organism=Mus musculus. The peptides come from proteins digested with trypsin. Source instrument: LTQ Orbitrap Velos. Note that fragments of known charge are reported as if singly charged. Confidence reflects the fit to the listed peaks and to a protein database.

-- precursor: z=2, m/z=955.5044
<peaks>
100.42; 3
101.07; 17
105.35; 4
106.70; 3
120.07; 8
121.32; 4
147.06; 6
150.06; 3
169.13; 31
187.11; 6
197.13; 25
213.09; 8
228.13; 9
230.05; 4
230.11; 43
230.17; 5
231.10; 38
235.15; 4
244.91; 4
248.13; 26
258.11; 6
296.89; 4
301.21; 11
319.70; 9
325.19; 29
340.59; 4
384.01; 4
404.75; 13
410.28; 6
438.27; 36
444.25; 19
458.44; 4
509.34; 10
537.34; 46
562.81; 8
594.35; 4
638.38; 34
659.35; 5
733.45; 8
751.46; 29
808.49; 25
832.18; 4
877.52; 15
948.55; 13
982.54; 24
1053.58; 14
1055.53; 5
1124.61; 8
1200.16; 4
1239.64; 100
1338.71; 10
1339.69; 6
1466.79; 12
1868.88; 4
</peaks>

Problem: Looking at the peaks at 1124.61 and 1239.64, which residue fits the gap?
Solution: Gap 115.03: aspartate (D), residue mass 115.03.

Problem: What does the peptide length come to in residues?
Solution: Its length is 16 residues.

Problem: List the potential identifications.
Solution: [TMT6plex]-AHVTLGC[Propionamide]AADVQPVQT (secure, 99%)

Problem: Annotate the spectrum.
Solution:
101.07	immonium Q
120.07	y1
169.13	PV-CO internal
197.13	PV internal
228.13	VQ internal
230.11	y2-H2O
230.17	whole tag
231.10	y2-NH3
248.13	y2
301.21	b1
325.19	VQP internal
410.28	a2
438.27	b2
444.25	y4
509.34	a3
537.34	b3
562.81	b9++
638.38	b4
733.45	b5-H2O
751.46	b5
808.49	b6
982.54	b7
1053.58	b8
1124.61	b9
1239.64	b10
1338.71	b11

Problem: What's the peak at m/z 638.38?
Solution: m/z 638.38 represents b4, namely the first 4 residues (AHVT), charge 1+.